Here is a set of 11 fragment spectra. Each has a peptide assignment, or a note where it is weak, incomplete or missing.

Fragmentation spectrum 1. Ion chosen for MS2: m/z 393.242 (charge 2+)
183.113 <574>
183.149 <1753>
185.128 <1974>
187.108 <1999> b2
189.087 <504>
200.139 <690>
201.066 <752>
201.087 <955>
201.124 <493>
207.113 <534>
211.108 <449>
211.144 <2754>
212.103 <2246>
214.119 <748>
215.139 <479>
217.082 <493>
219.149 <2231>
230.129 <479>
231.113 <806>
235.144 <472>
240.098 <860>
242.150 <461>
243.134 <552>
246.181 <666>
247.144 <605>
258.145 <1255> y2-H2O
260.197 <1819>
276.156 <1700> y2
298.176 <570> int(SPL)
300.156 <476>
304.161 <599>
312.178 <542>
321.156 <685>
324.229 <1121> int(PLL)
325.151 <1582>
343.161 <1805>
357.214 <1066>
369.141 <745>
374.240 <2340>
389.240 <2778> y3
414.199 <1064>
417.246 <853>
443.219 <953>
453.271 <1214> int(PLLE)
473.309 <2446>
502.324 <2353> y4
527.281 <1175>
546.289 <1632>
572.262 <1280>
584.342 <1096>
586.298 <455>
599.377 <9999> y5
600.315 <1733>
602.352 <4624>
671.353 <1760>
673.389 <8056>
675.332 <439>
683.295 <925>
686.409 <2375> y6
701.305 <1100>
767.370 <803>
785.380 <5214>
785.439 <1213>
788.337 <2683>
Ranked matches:
  VSPLLEK (90%)
Modified residues: none; Formula: C36H64N8O11; Backbone bonds with an ion: 5 of 6; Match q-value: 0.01; Measured neutral mass: 784.469 Da; Stretches of unproven order: E6-K7

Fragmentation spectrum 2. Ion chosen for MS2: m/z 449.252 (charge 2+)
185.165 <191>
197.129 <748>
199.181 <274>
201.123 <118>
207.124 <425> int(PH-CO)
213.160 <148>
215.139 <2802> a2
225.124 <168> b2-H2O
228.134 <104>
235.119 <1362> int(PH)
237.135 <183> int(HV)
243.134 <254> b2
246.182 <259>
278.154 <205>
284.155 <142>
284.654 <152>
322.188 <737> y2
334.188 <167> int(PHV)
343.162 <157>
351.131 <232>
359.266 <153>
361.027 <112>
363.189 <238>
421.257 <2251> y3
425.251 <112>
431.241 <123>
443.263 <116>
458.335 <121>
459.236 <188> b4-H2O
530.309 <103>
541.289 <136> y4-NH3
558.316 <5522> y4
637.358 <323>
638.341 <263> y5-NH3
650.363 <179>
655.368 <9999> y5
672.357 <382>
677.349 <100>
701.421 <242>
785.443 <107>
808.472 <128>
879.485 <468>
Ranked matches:
  ELPHVFR (65%)
Measured neutral mass: 896.489 Da

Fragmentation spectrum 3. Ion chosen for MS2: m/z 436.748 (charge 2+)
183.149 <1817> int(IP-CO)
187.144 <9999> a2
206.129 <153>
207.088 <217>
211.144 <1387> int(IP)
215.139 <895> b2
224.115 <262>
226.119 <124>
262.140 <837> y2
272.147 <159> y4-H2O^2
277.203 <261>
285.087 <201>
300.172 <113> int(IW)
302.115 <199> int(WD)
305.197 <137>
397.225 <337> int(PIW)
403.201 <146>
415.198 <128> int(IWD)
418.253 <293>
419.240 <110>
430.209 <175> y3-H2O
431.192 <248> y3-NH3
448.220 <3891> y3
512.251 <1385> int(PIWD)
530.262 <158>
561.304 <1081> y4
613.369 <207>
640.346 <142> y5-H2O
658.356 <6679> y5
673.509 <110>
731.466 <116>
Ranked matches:
  TIPIWDK (85%)
Modified residues: none; Formula: C42H65N9O11; Backbone bonds with an ion: 4 of 6; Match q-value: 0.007; Measured neutral mass: 871.481 Da; Stretches of unproven order: T1-I2, D6-K7

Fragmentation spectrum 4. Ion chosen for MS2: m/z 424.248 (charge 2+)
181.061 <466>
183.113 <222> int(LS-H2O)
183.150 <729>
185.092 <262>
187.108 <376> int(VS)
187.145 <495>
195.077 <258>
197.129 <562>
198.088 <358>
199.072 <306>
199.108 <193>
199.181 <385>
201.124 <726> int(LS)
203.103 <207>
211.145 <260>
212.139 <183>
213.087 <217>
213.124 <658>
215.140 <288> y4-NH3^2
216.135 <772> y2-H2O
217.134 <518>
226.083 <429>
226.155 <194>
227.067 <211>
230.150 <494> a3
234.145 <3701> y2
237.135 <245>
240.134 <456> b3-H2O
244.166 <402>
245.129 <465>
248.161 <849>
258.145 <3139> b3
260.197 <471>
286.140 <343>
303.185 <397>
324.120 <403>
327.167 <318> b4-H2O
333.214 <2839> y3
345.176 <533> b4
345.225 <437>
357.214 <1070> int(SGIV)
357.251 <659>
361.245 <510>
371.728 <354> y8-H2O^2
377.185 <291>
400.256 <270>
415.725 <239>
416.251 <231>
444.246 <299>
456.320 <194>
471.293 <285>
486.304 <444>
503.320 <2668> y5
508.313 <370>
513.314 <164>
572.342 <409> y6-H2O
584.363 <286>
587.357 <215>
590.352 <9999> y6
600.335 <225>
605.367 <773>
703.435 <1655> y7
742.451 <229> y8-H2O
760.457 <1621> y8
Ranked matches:
  SGLSGIVSK (95%)
Modified residues: none; Formula: C36H66N10O13; Backbone bonds with an ion: 6 of 8; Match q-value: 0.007; Measured neutral mass: 846.481 Da; Stretches of unproven order: G5-I6, S8-K9

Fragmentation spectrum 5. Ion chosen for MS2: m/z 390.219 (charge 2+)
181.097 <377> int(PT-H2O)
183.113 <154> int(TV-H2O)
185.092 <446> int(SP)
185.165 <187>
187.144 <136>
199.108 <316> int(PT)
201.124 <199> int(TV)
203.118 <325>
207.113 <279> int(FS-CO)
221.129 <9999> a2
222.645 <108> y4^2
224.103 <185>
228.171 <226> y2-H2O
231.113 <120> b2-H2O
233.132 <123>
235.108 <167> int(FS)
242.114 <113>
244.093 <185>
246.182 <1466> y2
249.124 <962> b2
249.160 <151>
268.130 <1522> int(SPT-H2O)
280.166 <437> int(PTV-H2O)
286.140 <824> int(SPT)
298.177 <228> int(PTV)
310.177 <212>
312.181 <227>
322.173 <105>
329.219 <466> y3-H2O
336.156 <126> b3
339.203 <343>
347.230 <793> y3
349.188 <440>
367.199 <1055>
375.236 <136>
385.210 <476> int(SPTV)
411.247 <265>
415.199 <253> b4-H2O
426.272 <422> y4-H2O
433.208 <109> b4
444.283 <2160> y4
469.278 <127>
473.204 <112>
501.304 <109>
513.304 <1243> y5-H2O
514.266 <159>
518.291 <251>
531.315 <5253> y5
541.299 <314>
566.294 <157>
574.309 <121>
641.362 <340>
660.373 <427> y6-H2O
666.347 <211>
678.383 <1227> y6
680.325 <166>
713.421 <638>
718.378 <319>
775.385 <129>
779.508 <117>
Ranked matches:
  TFSPTVK (85%)
Modified residues: none; Formula: C36H58N8O11; Backbone bonds with an ion: 5 of 6; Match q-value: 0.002; Measured neutral mass: 778.423 Da; Stretches of unproven order: V6-K7

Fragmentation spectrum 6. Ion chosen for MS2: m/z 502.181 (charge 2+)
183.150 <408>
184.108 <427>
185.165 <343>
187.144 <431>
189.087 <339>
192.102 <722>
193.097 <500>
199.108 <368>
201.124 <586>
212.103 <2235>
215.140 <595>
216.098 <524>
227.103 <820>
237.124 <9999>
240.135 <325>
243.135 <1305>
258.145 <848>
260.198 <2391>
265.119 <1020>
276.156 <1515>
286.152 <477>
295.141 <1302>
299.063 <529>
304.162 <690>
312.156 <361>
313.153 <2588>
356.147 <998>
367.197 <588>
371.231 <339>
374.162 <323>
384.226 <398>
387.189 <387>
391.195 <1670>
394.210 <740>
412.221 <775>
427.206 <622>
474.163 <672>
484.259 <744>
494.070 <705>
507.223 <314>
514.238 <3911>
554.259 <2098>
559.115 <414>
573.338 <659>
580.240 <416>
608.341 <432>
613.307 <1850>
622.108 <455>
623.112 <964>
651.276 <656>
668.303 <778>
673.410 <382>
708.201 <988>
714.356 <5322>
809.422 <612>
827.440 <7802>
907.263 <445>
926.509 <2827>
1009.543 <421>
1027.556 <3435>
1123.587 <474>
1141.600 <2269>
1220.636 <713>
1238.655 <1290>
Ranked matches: no reliable match
Measured neutral mass: 1002.347 Da

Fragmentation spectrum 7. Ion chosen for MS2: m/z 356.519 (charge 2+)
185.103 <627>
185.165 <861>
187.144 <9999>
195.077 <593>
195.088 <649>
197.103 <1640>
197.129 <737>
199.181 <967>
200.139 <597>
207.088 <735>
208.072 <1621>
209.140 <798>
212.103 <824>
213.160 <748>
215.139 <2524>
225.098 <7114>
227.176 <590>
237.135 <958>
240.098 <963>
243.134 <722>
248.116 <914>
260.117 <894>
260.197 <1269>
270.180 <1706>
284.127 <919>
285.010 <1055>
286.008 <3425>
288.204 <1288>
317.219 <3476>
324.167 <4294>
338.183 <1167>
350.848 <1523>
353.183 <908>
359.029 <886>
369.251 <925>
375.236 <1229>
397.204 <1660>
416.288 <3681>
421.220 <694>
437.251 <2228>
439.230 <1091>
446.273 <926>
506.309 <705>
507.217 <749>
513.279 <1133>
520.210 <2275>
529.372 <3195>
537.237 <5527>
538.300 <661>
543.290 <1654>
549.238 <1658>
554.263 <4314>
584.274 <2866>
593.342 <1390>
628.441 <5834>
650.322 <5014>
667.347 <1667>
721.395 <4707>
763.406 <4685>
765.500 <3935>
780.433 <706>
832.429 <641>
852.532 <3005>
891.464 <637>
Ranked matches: no peptide assigned
Measured neutral mass: 711.023 Da

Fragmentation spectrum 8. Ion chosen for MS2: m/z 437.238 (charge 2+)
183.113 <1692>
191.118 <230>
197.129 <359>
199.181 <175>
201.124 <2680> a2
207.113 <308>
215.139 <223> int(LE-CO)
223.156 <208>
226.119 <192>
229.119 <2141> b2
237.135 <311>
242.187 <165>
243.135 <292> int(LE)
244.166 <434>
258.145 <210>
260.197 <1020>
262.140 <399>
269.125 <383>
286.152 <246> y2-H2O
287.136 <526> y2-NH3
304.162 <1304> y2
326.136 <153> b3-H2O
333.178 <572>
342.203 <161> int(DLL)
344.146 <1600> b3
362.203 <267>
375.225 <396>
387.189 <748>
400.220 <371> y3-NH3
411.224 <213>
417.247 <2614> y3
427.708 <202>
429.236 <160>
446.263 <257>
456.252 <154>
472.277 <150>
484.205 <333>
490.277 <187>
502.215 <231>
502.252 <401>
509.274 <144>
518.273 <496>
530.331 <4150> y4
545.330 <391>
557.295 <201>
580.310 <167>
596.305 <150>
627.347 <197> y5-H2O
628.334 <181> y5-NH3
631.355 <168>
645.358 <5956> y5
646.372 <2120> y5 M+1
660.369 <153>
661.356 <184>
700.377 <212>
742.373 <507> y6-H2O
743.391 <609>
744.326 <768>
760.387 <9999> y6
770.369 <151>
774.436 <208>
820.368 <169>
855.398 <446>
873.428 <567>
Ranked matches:
  LDDLLER (90%)
Modified residues: none; Formula: C37H64N10O14; Backbone bonds with an ion: 5 of 6; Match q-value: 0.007; Measured neutral mass: 872.461 Da; Stretches of unproven order: E6-R7

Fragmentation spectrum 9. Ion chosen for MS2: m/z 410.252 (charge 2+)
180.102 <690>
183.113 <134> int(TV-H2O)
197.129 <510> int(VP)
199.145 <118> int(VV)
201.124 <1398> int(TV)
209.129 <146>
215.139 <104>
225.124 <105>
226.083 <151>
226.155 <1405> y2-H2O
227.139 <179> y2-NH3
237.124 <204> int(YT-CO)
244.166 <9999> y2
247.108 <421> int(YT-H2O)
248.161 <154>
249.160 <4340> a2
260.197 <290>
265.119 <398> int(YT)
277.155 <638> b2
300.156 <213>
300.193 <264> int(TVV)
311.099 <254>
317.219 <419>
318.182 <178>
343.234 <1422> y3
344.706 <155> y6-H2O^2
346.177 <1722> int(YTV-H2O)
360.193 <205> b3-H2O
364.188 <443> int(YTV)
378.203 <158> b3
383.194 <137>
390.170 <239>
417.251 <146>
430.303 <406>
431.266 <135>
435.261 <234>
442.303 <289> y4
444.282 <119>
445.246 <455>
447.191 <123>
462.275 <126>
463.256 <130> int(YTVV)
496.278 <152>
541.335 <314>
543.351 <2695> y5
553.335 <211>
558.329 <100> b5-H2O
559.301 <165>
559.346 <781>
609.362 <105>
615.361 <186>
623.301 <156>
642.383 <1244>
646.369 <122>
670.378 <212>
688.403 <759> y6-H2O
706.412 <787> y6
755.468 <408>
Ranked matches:
  LYTVVPK (90%)
Modified residues: none; Formula: C40H66N8O10; Backbone bonds with an ion: 5 of 6; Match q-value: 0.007; Measured neutral mass: 818.489 Da; Stretches of unproven order: P6-K7

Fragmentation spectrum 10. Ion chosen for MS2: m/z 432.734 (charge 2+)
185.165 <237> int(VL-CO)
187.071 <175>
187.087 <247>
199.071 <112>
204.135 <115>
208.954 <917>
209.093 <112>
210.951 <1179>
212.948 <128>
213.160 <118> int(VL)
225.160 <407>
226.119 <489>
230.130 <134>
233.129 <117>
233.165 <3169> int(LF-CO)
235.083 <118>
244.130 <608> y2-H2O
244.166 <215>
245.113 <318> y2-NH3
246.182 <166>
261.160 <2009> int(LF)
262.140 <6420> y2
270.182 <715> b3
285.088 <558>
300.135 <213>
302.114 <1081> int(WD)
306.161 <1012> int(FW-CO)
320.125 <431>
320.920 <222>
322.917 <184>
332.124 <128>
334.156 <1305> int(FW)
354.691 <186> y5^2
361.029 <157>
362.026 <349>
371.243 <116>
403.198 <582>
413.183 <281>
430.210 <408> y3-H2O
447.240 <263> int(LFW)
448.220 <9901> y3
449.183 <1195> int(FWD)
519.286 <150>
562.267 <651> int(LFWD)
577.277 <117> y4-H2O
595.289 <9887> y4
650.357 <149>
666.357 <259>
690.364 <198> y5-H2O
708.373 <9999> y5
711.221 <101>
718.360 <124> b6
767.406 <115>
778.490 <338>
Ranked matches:
  GVLFWDK (85%)
Modified residues: none; Formula: C43H61N9O10; Backbone bonds with an ion: 5 of 6; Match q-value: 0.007; Measured neutral mass: 863.453 Da; Stretches of unproven order: G1-V2

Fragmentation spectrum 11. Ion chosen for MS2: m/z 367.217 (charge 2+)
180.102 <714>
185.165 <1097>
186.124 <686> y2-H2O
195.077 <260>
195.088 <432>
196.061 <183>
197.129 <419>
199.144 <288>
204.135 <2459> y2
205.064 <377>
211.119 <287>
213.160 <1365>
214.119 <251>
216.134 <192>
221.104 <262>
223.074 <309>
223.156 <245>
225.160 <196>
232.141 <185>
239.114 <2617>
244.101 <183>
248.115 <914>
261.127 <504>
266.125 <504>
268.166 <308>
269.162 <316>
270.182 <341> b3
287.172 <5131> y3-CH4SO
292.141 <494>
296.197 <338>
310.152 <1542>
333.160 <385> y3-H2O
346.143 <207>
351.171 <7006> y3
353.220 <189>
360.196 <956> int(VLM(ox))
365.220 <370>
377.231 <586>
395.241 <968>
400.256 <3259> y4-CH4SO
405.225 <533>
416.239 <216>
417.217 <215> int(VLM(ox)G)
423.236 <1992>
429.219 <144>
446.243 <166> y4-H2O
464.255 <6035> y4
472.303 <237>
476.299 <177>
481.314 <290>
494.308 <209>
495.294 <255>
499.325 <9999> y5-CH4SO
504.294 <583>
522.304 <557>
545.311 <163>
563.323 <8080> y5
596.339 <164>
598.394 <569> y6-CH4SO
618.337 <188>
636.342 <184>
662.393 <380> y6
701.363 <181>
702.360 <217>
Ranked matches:
  AVVLM(ox)GK (90%)
Modified residues: oxidation on M5; Formula: C32H60N8O9S; Backbone bonds with an ion: 5 of 6; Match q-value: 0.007; Measured neutral mass: 732.419 Da; Stretches of unproven order: G6-K7

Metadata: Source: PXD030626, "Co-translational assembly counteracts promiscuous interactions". The material is from Saccharomyces cerevisiae. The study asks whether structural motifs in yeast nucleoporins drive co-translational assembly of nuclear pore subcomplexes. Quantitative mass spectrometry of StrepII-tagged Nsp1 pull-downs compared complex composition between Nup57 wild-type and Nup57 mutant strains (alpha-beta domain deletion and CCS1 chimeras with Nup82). Strep-Tactin affinity pull-down eluates reduced (TCEP), alkylated (IAA), S-trap tryptic digestion, OASIS desalting; nano-LC C18 (50 cm) 90 min gradient, data-dependent HCD on Orbitrap Fusion Lumos. Proteins were proteolysed with trypsin. Mass spectrometer used: Orbitrap Fusion Lumos. Note that fragments of known charge are reported as if singly charged.